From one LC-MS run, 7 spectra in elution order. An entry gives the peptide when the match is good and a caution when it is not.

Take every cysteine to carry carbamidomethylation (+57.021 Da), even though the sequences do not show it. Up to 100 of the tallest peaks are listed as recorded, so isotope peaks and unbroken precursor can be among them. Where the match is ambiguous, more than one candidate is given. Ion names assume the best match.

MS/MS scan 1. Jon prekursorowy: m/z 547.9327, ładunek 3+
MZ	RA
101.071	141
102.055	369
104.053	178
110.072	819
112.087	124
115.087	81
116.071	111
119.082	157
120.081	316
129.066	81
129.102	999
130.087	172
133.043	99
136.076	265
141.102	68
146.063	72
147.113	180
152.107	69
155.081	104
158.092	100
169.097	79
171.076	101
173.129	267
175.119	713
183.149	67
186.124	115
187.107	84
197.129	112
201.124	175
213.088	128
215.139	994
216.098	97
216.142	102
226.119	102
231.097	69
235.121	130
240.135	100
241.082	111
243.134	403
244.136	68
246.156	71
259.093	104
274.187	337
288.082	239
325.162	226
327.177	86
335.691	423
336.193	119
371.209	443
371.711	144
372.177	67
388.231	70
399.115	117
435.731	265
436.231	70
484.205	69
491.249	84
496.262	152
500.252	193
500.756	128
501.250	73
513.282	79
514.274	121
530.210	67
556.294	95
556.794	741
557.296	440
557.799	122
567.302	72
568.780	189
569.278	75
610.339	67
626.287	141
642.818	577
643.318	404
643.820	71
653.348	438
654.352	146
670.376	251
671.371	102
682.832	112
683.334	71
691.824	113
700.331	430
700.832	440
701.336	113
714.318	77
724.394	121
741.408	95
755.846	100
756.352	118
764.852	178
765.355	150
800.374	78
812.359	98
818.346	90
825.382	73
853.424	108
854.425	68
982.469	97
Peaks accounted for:
175.119 → y1 +R
670.376 → y7
335.691 → y7^2
741.408 → y8 +A
371.209 → y8^2
435.731 → y9^2 +E
500.252 → y10^2 +E
556.794 → y11^2 +I
642.818 → y13^2 +GD
700.331 → y14^2 +D
764.852 → y15^2 +E
243.134 → b2 +LE
530.210 → b5 +DGD
158.092 → y1-NH3
556.294 → y6-NH3
653.348 → y7-NH3
327.177 → y7-NH3^2
853.424 → y9-NH3
982.469 → y10-NH3
491.249 → y10-H2O^2
691.824 → y14-NH3^2
755.846 → y15-H2O^2
215.139 → a2
101.071 → int. GA-CO
129.066 → int. GA
141.102 → int. AP-CO
155.081 → int. PG
169.097 → int. AP
226.119 → int. APG
231.097 → int. EE-CO
241.082 → int. EE-H2O
259.093 → int. EE
288.082 → int. DGD
372.177 → int. IEE
496.262 → int. PGAGGR
102.055 → E immonium
112.087 → R-NH3 immonium
216.142 → a2 iso1
244.136 → b2 iso1
336.193 → y7^2 iso1
371.711 → y8^2 iso1
436.231 → y9^2 iso1
500.756 → y10^2 iso1
557.296 → y11^2 iso1
557.799 → y11^2 iso2
643.318 → y13^2 iso1
643.820 → y13^2 iso2
654.352 → y7-NH3 iso1
700.832 → y14^2 iso1
701.336 → y14^2 iso2
756.352 → y15-H2O^2 iso1
765.355 → y15^2 iso1
854.425 → y9-NH3 iso1
Ranked matches:
#1 LEDGDIEEAPGAGGRR	99%
Mass error: +0.5 ppm
Bonds covered: 9 of 15
From protein: FH1/FH2 domain-containing protein 1 (FHOD1, Q9Y613)

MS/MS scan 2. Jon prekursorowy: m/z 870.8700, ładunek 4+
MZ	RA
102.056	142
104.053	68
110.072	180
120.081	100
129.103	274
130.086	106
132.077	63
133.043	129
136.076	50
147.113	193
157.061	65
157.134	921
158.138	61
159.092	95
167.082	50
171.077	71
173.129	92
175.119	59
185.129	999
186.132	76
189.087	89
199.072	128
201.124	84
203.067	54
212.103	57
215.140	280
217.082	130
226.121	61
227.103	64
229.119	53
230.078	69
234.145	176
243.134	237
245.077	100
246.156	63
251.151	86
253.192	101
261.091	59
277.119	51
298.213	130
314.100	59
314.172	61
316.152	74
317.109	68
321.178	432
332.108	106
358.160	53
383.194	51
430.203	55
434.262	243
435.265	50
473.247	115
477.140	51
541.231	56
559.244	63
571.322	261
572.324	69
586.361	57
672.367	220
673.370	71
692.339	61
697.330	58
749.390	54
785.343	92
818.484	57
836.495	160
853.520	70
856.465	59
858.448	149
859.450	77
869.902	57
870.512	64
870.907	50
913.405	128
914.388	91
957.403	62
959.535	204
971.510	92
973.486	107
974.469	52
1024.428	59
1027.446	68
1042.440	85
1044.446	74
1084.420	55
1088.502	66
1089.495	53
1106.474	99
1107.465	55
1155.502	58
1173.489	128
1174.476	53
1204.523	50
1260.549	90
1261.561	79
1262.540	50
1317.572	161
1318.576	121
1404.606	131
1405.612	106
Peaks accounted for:
147.113 → y1 +K
234.145 → y2 +S
321.178 → y3 +S
434.262 → y4 +L
571.322 → y5 +H
672.367 → y6 +T
858.448 → y7 +W
1088.502 → y9 +DD
1260.549 → y11 +GD
1317.572 → y12 +G
1404.606 → y13 +S
185.129 → b2 +IA
298.213 → b3 +L
129.103 → y1-H2O
130.086 → y1-NH3
157.134 → a2
173.129 → int. LS-CO
189.087 → int. ES-CO
199.072 → int. ES-H2O
201.124 → int. LS
203.067 → int. SD
215.140 → int. LE-CO
217.082 → int. ES
227.103 → int. PE
230.078 → int. DN
243.134 → int. LE
251.151 → int. HL
261.091 → int. ME
314.100 → int. ESD-H2O
314.172 → int. ALE
317.109 → int. SDN
332.108 → int. ESD
430.203 → int. SEGR
477.140 → int. SDNC
102.056 → E immonium
104.053 → M immonium
110.072 → H immonium
133.043 → C(cam) immonium
159.092 → W immonium
158.138 → a2 iso1
186.132 → b2 iso1
435.265 → y4 iso1
572.324 → y5 iso1
673.370 → y6 iso1
859.450 → y7 iso1
1261.561 → y11 iso1
1318.576 → y12 iso1
1405.612 → y13 iso1
Ranked matches:
#1 IALESEGRPEEQMESDNCSGGDDDWTHLSSK at M+1	75%
#2 IALESEGRPEEQ(+0.98)MESDNCSGGDDDWTHLSSK	5%
#3 IALESEGRPEEQMESDN(+0.98)CSGGDDDWTHLSSK	5%
From protein: Sequestosome-1 (SQSTM1, Q13501)

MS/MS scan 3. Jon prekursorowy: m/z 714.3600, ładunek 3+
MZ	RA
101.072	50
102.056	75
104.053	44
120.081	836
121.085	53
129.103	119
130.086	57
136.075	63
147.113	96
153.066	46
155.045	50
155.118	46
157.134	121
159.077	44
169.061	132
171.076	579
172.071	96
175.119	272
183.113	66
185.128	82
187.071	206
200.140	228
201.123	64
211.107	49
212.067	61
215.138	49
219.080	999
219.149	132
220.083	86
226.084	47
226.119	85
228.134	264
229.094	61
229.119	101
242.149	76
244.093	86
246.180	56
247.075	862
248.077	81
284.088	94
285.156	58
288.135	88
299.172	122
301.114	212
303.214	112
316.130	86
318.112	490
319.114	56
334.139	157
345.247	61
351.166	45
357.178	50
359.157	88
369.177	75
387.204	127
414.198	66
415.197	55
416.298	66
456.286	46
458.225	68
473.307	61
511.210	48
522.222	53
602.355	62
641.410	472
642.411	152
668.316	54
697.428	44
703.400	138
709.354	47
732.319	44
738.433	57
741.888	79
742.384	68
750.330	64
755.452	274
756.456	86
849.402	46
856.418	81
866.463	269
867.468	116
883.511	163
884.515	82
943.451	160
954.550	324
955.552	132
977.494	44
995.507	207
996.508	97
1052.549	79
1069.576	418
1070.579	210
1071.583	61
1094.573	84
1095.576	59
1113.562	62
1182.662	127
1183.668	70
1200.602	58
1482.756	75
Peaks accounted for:
175.119 → y1 +R
303.214 → y2 +K
416.298 → y3 +I
641.410 → y5 +PQ
755.452 → y6 +N
883.511 → y7 +Q
954.550 → y8 +A
1069.576 → y9 +D
1182.662 → y10 +I
1482.756 → y13 +GNE
741.888 → y13^2
247.075 → b2 +DM
318.112 → b3 +A
200.140 → y3-NH3^2
738.433 → y6-NH3
1052.549 → y9-NH3
219.080 → a2
157.134 → int. AL-CO
159.077 → int. DA-CO
172.071 → int. GN
185.128 → int. AL
187.071 → int. DA
201.123 → int. LN(+0.98)-CO
226.084 → int. NE-H2O
226.119 → int. PQ
229.119 → int. LN(+0.98)
242.149 → int. QI
244.093 → int. NE
285.156 → int. IGN
301.114 → int. GNE
357.178 → int. NEI
414.198 → int. IGNE
101.072 → Q immonium
102.056 → E immonium
104.053 → M immonium
220.083 → a2 iso1
248.077 → b2 iso1
319.114 → b3 iso1
642.411 → y5 iso1
742.384 → y13^2 iso1
756.456 → y6 iso1
884.515 → y7 iso1
955.552 → y8 iso1
1070.579 → y9 iso1
1071.583 → y9 iso2
1183.668 → y10 iso1
Ranked matches:
#1 DMALN(+0.98)IGNEIDAQNPQIKR	95%
Mass error: -0.0 ppm
Bonds covered: 12 of 18
From protein: Synaptosomal-associated protein 23 (SNAP23, O00161)

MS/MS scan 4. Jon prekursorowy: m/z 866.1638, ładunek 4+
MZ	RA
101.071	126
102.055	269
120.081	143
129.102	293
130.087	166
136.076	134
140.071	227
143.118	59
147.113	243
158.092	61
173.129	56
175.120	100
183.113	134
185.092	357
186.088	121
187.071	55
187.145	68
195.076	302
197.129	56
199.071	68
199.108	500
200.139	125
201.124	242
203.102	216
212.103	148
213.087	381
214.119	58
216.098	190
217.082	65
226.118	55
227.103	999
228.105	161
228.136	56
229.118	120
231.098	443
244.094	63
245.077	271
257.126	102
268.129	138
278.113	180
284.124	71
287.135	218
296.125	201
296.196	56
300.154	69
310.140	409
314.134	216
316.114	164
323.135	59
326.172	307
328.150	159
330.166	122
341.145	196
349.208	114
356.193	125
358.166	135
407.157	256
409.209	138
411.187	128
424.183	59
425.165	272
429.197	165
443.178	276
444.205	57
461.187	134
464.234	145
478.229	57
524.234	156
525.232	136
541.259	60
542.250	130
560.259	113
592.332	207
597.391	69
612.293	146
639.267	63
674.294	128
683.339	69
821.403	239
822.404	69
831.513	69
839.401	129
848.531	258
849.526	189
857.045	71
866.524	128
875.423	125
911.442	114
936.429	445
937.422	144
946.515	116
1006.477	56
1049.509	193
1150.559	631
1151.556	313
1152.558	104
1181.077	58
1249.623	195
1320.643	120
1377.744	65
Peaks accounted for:
147.113 → y1 +K
349.208 → y3 +TT
464.234 → y4 +D
592.332 → y5 +K
821.403 → y7 +ND
936.429 → y8 +D
1049.509 → y9 +I
1150.559 → y10 +T
1249.623 → y11 +V
1320.643 → y12 +A
839.401 → y15^2 +LDE
231.098 → b2 +ET
461.187 → b4 +TE
560.259 → b5 +V
674.294 → b6 +N
129.102 → y1-H2O
130.087 → y1-NH3
213.087 → b2-H2O
314.134 → b3-H2O
443.178 → b4-H2O
542.250 → b5-H2O
102.055 → a1
203.102 → a2
257.126 → int. NAA
287.135 → int. TNA
300.154 → int. TTP
310.140 → int. PET-H2O
316.114 → int. DEA
323.135 → int. NPE-H2O
326.172 → int. PEV
328.150 → int. PET
330.166 → int. TEV
341.145 → int. NPE
429.197 → int. PETT
444.205 → int. TEVN
541.259 → int. PEVTN
822.404 → y7 iso1
1151.556 → y10 iso1
1152.558 → y10 iso2
Ranked matches:
#1 ETTEVNPETTPEVTNAALDEAVTIDNDKDTTK	90%
Mass error: +1.3 ppm
Bonds covered: 15 of 31
From protein: Protein MGARP (MGARP, Q8TDB4)

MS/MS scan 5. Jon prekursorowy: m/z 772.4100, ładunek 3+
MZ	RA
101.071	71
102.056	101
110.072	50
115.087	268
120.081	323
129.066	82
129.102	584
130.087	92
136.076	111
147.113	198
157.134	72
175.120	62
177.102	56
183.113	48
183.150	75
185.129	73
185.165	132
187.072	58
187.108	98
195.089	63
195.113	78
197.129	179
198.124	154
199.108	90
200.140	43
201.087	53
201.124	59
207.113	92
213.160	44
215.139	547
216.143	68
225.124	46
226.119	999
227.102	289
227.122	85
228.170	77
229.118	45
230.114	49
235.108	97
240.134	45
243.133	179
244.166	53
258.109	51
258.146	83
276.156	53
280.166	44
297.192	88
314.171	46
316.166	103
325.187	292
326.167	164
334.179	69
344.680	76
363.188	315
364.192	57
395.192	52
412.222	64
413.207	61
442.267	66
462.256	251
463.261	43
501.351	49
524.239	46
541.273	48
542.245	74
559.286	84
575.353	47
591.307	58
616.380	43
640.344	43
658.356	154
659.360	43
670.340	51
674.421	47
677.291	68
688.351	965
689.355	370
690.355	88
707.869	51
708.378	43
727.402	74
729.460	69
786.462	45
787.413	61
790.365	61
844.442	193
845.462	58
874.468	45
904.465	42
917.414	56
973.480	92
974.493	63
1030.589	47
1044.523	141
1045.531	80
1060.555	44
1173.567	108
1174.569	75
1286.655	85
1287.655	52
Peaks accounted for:
147.113 → y1 +K
276.156 → y2 +E
363.188 → y3 +S
462.256 → y4 +V
591.307 → y5 +E
688.351 → y6 +P
344.680 → y6^2
787.413 → y7 +V
844.442 → y8 +G
973.480 → y9 +E
1044.523 → y10 +A
1173.567 → y11 +E
1286.655 → y12 +L
707.869 → y13^2 +K
874.468 → y16^2 +SFV
243.133 → b2 +EL
129.102 → y1-H2O
130.087 → y1-NH3
258.146 → y2-H2O
670.340 → y6-H2O
225.124 → b2-H2O
102.056 → a1
215.139 → a2
258.109 → int. AEG
314.171 → int. LEA
325.187 → int. PQV
412.222 → int. PQVS
413.207 → int. PEVS
442.267 → int. KLEA
542.245 → int. PEVSE
559.286 → int. PQVSF
658.356 → int. PQVSFV
101.071 → Q immonium
120.081 → F immonium
216.143 → a2 iso1
364.192 → y3 iso1
463.261 → y4 iso1
659.360 → int. PQVSFV iso1
689.355 → y6 iso1
690.355 → y6 iso2
1045.531 → y10 iso1
1174.569 → y11 iso1
1287.655 → y12 iso1
Ranked matches:
#1 ELPQVSFVKLEAEGVPEVSEK at M+1	90%
Bonds covered: 15 of 20
From protein: Glutaredoxin-3 (GLRX3, O76003)

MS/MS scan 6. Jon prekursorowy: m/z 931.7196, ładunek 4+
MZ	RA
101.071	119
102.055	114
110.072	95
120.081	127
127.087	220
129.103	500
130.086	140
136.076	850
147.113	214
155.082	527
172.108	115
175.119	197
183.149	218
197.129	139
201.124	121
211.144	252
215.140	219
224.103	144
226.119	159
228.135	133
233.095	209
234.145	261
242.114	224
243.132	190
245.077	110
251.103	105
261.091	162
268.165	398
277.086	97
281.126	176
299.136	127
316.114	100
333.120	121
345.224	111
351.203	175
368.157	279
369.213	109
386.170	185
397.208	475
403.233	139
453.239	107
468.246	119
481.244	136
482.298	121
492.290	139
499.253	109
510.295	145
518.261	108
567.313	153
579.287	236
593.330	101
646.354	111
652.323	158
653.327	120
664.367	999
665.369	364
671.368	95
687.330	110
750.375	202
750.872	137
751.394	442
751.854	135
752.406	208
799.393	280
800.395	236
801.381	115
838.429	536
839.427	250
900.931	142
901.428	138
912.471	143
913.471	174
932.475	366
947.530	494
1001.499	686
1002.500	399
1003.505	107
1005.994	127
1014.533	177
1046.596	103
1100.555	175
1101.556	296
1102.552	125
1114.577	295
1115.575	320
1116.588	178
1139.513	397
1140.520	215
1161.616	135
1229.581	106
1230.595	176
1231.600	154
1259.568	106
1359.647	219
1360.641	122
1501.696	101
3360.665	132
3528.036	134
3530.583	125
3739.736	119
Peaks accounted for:
147.113 → y1 +K
234.145 → y2 +S
397.208 → y3 +Y
510.295 → y4 +L
567.313 → y5 +G
664.367 → y6 +P
751.394 → y7 +S
838.429 → y8 +S
1001.499 → y9 +Y
1114.577 → y10 +I
750.375 → y15^2
129.103 → b2^2 +KK
1259.568 → b11
1501.696 → b13 +LE
900.931 → b16^2 +LEG
1005.994 → b18^2 +PL
130.086 → y1-NH3
492.290 → y4-H2O
646.354 → y6-H2O
799.393 → b14-NH3^2
224.103 → int. PGS-H2O
242.114 → int. PGS
268.165 → int. GPL
299.136 → int. PGSG
316.114 → int. DEA
369.213 → int. ITPG
386.170 → int. PGSGS
499.253 → int. PGSGSI
518.261 → int. PGLYS
101.071 → Q immonium
102.055 → E immonium
136.076 → Y immonium
665.369 → y6 iso1
750.872 → y15^2 iso1
839.427 → y8 iso1
901.428 → b16^2 iso1
1002.500 → y9 iso1
1003.505 → y9 iso2
1115.575 → y10 iso1
Ranked matches:
#1 KKLDDQSEDEALELEGPLITPGSGSIYSSPGLYSK	99%
Mass error: +2.1 ppm
Bonds covered: 16 of 34
From protein: Fermitin family homolog 2 (FERMT2, Q96AC1)

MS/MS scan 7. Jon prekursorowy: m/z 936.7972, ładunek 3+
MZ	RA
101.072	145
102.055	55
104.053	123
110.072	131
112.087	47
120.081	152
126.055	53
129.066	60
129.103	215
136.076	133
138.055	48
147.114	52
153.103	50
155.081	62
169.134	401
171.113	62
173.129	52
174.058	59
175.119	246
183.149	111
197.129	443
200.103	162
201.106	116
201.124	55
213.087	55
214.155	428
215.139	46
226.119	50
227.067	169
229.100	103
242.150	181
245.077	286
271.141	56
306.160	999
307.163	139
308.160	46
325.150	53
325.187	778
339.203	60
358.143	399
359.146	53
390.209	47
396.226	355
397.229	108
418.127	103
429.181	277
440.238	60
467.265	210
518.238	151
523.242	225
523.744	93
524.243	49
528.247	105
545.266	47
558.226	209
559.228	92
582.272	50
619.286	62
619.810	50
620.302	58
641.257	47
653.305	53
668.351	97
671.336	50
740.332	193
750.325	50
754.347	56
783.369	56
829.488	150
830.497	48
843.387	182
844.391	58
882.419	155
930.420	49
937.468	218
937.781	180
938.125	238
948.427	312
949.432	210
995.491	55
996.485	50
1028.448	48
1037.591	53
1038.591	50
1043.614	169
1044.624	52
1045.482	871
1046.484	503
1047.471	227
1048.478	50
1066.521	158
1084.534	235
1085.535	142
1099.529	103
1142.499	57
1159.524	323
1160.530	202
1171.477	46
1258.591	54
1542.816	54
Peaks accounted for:
175.119 → y1 +R
306.160 → y2 +M
518.238 → y4 +PD
619.286 → y5 +T
750.325 → y6 +M
948.427 → y8 +PT
1045.482 → y9 +P
523.242 → y9^2
1159.524 → y10 +N
1258.591 → y11 +V
242.150 → b2 +QL
339.203 → b3 +P
1084.534 → b10
930.420 → y8-H2O
1028.448 → y9-NH3
1142.499 → y10-NH3
995.491 → b9-H2O
1066.521 → b10-H2O
101.072 → a1
214.155 → a2
271.141 → int. QAA
325.187 → int. PVQ
358.143 → int. PME
396.226 → int. APVQ
429.181 → int. PMEA
528.247 → int. PPTMT
558.226 → int. PMEAE
102.055 → E immonium
104.053 → M immonium
112.087 → R-NH3 immonium
307.163 → y2 iso1
359.146 → int. PME iso1
397.229 → int. APVQ iso1
523.744 → y9^2 iso1
524.243 → y9^2 iso2
559.228 → int. PMEAE iso1
949.432 → y8 iso1
1046.484 → y9 iso1
1085.535 → b10 iso1
1160.530 → y10 iso1
Ranked matches:
#1 QLPMEAETLAPVQAAVNPPTMTPDMR	99%
Mass error: +1.5 ppm
Bonds covered: 12 of 25
From protein: WW domain-containing transcription regulator protein 1 (WWTR1, Q9GZV5)

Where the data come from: The sample comes from Homo sapiens. The sample: strain: HUVEC (primary human umbilical vein endothelial cells); material: endothelial cells; extract: cytoplasmic protein fraction; treatment: untreated control; method: Q Exactive, data-dependent acquisition, label-free. Enzyme used for proteolysis: trypsin. Fragmentation = HCD.